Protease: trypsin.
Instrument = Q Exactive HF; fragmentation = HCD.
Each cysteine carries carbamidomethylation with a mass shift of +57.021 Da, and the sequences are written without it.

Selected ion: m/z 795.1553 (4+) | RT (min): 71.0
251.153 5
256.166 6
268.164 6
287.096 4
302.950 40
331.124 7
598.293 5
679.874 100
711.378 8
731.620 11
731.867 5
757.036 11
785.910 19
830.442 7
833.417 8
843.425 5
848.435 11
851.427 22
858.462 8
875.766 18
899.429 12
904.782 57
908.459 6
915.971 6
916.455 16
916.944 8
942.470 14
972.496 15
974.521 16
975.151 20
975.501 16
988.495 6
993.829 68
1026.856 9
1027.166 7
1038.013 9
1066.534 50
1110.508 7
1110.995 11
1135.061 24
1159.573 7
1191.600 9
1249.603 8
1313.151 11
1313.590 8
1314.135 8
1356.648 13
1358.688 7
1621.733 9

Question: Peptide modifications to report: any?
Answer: No, nothing to report.

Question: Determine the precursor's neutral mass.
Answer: Taking the proton mass 1.00728 off the m/z and then multiplying by 4 gives 3176.592 Da.

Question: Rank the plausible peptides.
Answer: VVGPISGADLHGMLEMPDLRDGSNVIVTER (confidence 0.99)

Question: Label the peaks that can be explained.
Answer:
974.52: y9
679.87: y12++
785.91: y14++
851.43: y15++
915.97: y16++
972.50: y17++
1038.01: y18++
1066.53: y19++
1135.06: y20++
757.04: y20+++
1191.60: y21++
1313.15: y24++
875.77: y24+++
1356.65: y25++
904.78: y25+++
942.47: y26+++
993.83: y28+++
1026.86: y29+++
256.17: b3
268.16: internal-GPI
331.12: internal-SGAD

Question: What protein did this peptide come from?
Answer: Desmoglein-1 (DSG1, Q02413), residues 868 to 897.

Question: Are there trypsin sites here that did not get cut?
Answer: The count is 1, after R20.

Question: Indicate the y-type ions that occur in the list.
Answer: y9, y12, y14, y15, y16, y17, y18, y19, y20, y21, y24, y25, y26, y28 and y29.